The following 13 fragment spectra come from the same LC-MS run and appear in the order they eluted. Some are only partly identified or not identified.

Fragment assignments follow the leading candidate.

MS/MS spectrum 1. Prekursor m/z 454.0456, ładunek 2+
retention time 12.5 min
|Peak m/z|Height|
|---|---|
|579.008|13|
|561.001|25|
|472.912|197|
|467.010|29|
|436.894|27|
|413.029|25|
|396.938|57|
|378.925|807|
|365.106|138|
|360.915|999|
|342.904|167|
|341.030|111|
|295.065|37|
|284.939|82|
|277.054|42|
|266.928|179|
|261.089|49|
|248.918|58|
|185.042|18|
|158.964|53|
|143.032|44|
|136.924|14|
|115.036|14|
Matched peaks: none made
Suggested sequence: no reliable match

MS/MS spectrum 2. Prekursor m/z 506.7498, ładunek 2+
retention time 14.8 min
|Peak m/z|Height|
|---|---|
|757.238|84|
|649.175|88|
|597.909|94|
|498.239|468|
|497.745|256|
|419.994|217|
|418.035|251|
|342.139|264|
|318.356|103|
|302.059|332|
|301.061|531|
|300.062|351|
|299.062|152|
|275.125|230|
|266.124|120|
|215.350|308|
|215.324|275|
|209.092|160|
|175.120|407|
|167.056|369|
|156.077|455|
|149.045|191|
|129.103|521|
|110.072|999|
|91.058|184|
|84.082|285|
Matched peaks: none made
Suggested sequence: no confident match

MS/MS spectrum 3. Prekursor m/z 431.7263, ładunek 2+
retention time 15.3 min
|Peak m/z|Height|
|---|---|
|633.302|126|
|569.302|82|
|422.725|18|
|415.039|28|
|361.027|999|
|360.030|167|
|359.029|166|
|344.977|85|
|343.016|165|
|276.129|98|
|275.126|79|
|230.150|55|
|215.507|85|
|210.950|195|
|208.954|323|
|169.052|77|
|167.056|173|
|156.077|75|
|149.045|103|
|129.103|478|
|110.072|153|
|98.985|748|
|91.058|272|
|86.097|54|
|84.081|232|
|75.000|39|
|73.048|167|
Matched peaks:
84.081: imm(K-NH3)
129.103: y1-H2O
230.150: b2
422.725: parent-H2O²⁺
569.302: b5
633.302: y5
Suggested sequence: KTPNQM(+15.99)K
Estimated probability: 40%

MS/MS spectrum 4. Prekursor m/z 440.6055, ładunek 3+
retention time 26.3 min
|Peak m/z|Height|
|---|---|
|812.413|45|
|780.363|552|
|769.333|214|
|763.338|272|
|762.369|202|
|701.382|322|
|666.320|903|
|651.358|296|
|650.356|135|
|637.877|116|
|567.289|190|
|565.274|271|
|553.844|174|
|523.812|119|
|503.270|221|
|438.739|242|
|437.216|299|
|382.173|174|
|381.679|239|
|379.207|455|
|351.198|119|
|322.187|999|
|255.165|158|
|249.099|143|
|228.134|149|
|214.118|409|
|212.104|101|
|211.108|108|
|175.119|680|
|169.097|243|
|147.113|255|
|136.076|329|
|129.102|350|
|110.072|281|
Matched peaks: none made
Suggested sequence: no reliable match

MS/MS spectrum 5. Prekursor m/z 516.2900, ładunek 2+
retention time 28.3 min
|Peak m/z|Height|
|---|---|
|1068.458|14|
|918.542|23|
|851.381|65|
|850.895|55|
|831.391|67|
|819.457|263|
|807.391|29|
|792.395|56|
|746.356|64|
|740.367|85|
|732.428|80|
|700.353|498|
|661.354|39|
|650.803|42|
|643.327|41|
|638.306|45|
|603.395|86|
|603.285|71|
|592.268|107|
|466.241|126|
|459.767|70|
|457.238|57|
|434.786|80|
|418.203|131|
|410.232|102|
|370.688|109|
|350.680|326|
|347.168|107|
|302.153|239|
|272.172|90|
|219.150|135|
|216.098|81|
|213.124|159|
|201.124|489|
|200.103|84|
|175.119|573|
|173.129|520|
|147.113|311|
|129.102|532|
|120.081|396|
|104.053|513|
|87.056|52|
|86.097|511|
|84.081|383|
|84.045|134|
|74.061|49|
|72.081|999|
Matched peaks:
72.081: imm(V)
84.045: imm(E-H2O)
84.081: imm(K-NH3)
86.097: imm(L/I)
129.102: y1-H2O
147.113: y1
213.124: b2
410.232: y7²⁺
459.767: y8²⁺
732.428: y6
819.457: y7
Suggested sequence: (+42.01)-AVSESQLKK
Estimated probability: 60%

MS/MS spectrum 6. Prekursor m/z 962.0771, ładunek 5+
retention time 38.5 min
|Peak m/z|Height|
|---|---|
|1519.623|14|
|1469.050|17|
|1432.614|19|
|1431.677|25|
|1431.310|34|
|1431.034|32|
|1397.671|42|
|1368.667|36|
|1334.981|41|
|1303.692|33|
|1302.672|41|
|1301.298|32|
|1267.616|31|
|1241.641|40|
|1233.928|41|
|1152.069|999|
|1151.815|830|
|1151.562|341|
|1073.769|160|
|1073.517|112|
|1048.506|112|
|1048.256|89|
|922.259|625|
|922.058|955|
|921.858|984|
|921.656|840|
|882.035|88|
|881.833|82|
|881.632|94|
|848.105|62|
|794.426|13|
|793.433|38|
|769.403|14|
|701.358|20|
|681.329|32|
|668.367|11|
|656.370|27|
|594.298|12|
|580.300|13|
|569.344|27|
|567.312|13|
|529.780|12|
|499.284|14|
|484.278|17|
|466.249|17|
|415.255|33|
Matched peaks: none made
Suggested sequence: no confident match

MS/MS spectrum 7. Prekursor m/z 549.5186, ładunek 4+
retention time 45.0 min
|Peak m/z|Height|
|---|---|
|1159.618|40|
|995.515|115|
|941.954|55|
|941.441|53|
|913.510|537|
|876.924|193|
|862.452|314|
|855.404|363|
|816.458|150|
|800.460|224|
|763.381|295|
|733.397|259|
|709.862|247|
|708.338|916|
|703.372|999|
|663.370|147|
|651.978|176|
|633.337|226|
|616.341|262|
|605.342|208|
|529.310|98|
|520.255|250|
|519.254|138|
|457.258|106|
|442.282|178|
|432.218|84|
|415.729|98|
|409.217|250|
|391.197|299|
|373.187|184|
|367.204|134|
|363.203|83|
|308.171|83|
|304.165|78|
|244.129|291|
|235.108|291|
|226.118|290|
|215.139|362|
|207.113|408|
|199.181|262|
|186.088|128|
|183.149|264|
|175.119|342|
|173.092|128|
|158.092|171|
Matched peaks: none made
Suggested sequence: no peptide assigned

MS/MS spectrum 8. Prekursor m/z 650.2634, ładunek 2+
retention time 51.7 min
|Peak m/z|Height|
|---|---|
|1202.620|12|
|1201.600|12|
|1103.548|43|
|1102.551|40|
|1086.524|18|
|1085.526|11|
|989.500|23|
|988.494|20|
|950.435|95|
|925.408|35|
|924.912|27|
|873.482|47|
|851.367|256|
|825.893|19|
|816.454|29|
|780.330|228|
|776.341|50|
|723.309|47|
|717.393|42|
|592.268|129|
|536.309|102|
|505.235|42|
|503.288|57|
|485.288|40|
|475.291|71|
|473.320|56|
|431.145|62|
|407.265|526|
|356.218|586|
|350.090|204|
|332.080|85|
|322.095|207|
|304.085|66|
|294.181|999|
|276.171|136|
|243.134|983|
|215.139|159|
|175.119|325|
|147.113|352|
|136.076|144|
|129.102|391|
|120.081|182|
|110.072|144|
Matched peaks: none made
Suggested sequence: no peptide assigned
A peptide near this m/z would explain some peaks: EAAQVDMVNDGVEDLRGK [z=3] - y1 147.113, y4 473.320, y6 717.393, y7 816.454, y8 873.482, y10 1102.551

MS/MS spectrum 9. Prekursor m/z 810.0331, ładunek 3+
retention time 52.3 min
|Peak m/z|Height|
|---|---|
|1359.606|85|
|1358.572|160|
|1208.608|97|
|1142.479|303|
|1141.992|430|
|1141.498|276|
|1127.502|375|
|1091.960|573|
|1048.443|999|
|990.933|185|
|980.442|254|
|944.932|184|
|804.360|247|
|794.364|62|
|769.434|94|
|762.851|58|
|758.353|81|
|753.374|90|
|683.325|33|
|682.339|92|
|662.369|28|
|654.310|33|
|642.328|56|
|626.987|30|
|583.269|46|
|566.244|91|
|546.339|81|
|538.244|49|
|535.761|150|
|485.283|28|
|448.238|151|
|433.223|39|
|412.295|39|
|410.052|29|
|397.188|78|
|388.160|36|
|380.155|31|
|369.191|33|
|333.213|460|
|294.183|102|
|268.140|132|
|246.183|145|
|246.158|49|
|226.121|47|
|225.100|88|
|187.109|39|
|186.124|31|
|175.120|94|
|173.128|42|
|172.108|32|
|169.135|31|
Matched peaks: none made
Suggested sequence: unidentified

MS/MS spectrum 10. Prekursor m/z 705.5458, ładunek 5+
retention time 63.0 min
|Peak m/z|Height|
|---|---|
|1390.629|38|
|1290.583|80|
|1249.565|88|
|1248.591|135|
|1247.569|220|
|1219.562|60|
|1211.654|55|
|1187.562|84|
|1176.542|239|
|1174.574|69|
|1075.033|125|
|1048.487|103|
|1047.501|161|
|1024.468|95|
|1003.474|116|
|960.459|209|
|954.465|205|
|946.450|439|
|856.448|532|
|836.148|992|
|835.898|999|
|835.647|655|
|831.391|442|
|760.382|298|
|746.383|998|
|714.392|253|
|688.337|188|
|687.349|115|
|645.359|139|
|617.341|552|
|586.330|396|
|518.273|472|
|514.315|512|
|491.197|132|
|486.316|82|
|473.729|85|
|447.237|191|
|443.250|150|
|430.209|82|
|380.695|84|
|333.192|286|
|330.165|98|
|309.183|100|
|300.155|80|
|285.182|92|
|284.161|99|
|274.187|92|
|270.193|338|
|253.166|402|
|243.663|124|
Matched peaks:
253.166: b2-NH3
270.193: b2
300.155: int. AID
330.165: int. SLE
333.192: y2
380.695: b6²⁺
430.209: y3-NH3
447.237: y3
473.729: b8²⁺
486.316: a4
491.197: int. PFMD
514.315: b4
518.273: y4
617.341: y5
645.359: b5
688.337: b12²⁺
746.383: y6
760.382: b6
946.450: b8
960.459: y26³⁺
1047.501: b9
1075.033: y19²⁺
1176.542: b10
1247.569: b11
Suggested sequence: LRPFMDGETEAKELP(+15.99)CVRAIDSCSLEVANWK
Estimated probability: 90%

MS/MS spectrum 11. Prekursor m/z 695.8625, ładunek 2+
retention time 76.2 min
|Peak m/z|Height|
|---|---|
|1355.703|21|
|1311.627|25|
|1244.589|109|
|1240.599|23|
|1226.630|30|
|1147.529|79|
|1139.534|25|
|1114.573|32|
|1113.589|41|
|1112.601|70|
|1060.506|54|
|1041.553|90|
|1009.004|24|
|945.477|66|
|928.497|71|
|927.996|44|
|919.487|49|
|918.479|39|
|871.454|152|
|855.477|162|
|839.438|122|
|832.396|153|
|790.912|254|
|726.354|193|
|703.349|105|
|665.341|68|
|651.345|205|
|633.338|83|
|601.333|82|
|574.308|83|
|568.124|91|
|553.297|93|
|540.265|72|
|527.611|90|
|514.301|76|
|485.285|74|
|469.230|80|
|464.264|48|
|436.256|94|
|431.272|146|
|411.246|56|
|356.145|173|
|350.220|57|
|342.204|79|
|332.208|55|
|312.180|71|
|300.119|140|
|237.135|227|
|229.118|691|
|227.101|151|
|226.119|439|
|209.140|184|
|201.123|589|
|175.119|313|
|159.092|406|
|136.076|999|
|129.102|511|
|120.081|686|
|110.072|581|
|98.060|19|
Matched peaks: none made
Suggested sequence: unknown

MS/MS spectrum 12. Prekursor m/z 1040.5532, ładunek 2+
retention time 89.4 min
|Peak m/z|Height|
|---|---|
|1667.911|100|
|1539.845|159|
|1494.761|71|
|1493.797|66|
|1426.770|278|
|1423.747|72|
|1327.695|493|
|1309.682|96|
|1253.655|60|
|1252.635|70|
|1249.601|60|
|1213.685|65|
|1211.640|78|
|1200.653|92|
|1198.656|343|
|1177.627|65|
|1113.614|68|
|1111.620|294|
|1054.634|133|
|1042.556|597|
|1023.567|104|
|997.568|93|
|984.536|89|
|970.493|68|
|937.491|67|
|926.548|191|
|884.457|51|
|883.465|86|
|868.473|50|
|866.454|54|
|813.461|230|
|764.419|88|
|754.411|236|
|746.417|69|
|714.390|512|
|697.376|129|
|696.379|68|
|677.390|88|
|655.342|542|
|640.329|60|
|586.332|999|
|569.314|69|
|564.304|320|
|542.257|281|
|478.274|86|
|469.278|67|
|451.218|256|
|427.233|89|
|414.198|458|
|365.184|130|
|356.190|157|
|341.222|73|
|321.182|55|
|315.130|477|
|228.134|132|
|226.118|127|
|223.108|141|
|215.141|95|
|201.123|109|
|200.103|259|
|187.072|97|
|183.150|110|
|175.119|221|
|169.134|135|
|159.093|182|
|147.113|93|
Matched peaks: none made
Suggested sequence: unidentified

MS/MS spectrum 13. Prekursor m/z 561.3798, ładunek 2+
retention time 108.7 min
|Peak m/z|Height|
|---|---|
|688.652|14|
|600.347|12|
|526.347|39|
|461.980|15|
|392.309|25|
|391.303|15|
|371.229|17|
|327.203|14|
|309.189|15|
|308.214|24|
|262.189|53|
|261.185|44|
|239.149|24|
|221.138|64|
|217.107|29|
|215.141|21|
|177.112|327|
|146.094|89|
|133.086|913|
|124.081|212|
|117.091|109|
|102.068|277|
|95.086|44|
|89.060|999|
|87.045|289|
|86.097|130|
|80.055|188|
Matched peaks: none made
Suggested sequence: no confident match

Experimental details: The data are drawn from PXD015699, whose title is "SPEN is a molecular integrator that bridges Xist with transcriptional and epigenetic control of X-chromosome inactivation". The material is from Mus musculus. Digestion: trypsin. Acquisition details: instrument Q Exactive HF-X, fragmentation HCD.